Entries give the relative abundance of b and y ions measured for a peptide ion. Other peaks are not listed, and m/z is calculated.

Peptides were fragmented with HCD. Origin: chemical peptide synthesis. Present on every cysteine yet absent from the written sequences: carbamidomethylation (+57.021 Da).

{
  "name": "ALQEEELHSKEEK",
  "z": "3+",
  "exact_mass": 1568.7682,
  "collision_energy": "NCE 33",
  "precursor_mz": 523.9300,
  "peakList": [[147.113, 21, "y1"], [185.128, 58, "b2"], [276.155, 32, "y2"], [313.187, 11, "b3"], [379.196, 13, "y6^2"], [405.198, 11, "y3"], [435.738, 16, "y7^2"], [500.259, 26, "y8^2"], [533.293, 8, "y4"], [564.780, 32, "y9^2"], [629.302, 100, "y10^2"], [693.331, 97, "y11^2"], [749.873, 11, "y12^2"], [757.384, 34, "y6"], [870.468, 13, "y7"], [999.511, 8, "y8"], [1128.553, 11, "y9"], [1257.596, 3, "y10"]]
}

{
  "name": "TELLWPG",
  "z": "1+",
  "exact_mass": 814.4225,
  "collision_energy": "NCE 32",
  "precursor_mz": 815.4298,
  "peakList": [[173.092, 17, "y2"], [231.098, 38, "b2"], [344.182, 100, "b3"], [359.171, 17, "y3"], [457.266, 29, "b4"], [643.345, 17, "b5"]]
}

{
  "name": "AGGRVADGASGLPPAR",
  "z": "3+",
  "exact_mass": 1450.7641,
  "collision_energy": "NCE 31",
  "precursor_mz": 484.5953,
  "peakList": [[175.119, 5, "y1"], [220.634, 25, "y4^2"], [221.132, 4, "b5^2"], [342.675, 2, "b8^2"], [343.209, 12, "y3"], [378.193, 2, "b9^2"], [421.709, 2, "b10^2"], [440.262, 100, "y4"], [450.220, 3, "b11^2"], [512.294, 2, "b6"], [553.346, 4, "y5"], [610.367, 11, "y6"], [627.321, 10, "b7"], [684.342, 10, "b8"], [697.399, 9, "y7"], [755.379, 11, "b9"], [842.411, 2, "b10"], [899.433, 40, "b11"], [1012.517, 4, "b12"]]
}

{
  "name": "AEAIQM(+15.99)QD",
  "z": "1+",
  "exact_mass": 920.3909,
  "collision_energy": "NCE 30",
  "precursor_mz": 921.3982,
  "peakList": [[201.087, 26, "b2"], [262.103, 37, "y2"], [272.124, 100, "b3"], [385.208, 24, "b4"], [409.139, 94, "y3"], [513.267, 25, "b5"], [537.197, 37, "y4"], [660.302, 12, "b6"], [721.319, 9, "y6"]]
}

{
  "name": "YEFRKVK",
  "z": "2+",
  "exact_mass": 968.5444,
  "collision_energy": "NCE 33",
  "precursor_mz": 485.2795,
  "peakList": [[147.113, 60, "y1"], [246.181, 12, "y2"], [293.113, 39, "b2"], [339.227, 30, "y5^2"], [403.748, 18, "y6^2"], [412.227, 34, "b6^2"], [530.377, 8, "y4"], [596.283, 9, "b4"], [677.446, 100, "y5"], [724.378, 67, "b5"], [806.488, 71, "y6"], [823.446, 65, "b6"]]
}